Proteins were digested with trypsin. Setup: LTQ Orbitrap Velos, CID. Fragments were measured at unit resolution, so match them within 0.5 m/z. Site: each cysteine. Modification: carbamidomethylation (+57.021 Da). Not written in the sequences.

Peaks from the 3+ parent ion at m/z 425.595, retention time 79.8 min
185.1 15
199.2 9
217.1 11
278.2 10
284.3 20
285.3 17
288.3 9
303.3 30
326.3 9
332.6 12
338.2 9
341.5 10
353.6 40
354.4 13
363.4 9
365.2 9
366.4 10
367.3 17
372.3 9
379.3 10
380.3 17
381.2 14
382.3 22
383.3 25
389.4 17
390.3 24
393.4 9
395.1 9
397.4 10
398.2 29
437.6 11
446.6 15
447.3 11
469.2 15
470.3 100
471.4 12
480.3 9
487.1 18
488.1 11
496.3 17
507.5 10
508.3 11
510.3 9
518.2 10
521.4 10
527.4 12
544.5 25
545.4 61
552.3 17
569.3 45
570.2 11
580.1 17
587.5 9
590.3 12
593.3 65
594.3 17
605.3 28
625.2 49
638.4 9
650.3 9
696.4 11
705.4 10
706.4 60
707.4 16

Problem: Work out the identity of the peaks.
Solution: 185.1 (y1 +R(+10)); 284.3 (y2 +V); 383.3 (y3 +V); 470.3 (y4 +S); 569.3 (y5 +V); 398.2 (y7^2 +LL); 379.3 (b3 +R(+10)DP); 480.3 (b4 +T); 593.3 (b5 +L); 706.4 (b6 +L); 353.6 (b6^2); 496.3 (b9^2 +VSV); 365.2 (y3-H2O); 471.4 (y4 iso1); 570.2 (y5 iso1); 594.3 (b5 iso1); 707.4 (b6 iso1)

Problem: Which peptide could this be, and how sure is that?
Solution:
- R(+10)DPTLLVSVVR(+10) (prob. 99%)

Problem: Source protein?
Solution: Exocyst complex component 3 (EXOC3, O60645), residues 204 to 214.

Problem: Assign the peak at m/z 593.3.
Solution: Peak at m/z 593.3, assigned b5: the first 5 residues (RDPTL), charge 1+.